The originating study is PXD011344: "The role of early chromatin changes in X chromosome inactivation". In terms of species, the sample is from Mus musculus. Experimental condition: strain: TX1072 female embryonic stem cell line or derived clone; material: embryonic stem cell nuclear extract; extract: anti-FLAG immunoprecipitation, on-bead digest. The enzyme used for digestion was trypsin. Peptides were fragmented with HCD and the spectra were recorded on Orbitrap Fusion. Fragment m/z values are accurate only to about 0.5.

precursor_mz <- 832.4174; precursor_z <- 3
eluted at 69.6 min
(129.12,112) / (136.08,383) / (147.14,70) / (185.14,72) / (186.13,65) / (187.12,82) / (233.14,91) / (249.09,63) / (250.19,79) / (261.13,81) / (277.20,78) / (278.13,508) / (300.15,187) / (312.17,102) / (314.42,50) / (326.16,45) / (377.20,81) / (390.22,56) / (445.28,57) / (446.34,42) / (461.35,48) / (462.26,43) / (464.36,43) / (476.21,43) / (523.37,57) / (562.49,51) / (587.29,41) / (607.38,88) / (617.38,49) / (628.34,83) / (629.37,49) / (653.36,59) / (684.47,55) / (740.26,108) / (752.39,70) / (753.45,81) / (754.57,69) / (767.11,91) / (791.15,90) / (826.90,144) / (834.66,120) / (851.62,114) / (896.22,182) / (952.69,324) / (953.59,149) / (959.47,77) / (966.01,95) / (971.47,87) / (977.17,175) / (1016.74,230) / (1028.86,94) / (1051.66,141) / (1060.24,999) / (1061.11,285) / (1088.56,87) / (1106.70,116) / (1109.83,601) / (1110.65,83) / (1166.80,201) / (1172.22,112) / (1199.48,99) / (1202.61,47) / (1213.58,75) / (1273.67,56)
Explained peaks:
147.14: y1
607.38: y6
617.38: y11^2+
767.11: y13^2+
896.22: y15^2+
952.69: y16^2+
1016.74: y17^2+
1060.24: y18^2+
1109.83: y19^2+
740.26: y19^3+
278.13: b2
377.20: b3
464.36: b4
261.13: b2-17
250.19: a2
834.66: y8 or b7
826.90: precursor-18^3+
136.08: imm Y
Candidate: YNVSQLEEWLRDKNLMNSGAK - 99%
Elemental formula: C108H171N31O35S | Calculated mass: 2494.2275 Da | Bonds covered: 9 of 20 | From protein: Unconventional myosin-Va (Myo5a, Q99104) | Protein positions: 1719-1739 | Species: Mus musculus | Residues the ladder does not order: Y1-N2, W9-L10, R11-L15, M16-A20